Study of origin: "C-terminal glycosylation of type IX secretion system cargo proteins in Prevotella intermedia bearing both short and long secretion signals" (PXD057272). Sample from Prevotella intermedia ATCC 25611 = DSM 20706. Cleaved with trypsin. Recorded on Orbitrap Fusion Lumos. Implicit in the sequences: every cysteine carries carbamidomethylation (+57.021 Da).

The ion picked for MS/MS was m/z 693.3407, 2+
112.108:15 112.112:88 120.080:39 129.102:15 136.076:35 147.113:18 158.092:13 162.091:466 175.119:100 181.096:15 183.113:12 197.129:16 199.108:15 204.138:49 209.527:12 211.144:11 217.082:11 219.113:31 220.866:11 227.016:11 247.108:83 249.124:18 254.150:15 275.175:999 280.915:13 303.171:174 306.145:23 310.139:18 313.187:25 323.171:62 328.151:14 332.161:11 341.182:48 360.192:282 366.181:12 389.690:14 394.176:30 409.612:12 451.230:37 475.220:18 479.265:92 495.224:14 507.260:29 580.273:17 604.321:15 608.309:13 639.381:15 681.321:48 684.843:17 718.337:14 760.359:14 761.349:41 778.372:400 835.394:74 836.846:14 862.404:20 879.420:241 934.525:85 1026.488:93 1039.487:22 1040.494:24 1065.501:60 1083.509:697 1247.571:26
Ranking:
  [Delta:H(2)C(2)]-LYGFTPTEFER	85%
PTMs: an acetaldehyde adduct on the N-terminus
Mass error: +0.4 ppm
Share of listed intensity explained: 74%
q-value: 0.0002
Observed mass: 1384.667 Da
Stretches of unproven order: L1-Y2, F9-E10
Interpreted peaks:
112.11: a1
120.08: imm(F)
136.08: imm(Y)
158.09: y1-NH3
175.12: y1
181.10: int(TP-H2O)
199.11: int(TP)
249.12: int(FT)
275.18: a2
303.17: b2
306.15: int(GFT)
310.14: int(PTE-H2O)
328.15: int(PTE)
332.16: y5-H2O 2+
360.19: b3
389.69: y6 2+
451.23: y3
475.22: int(PTEF)
479.27: a4
507.26: b4
580.27: y4
608.31: b5
681.32: y5
760.36: y6-H2O
761.35: y6-NH3
778.37: y6
879.42: y7
1026.49: y8
1065.50: y9-H2O
1083.51: y9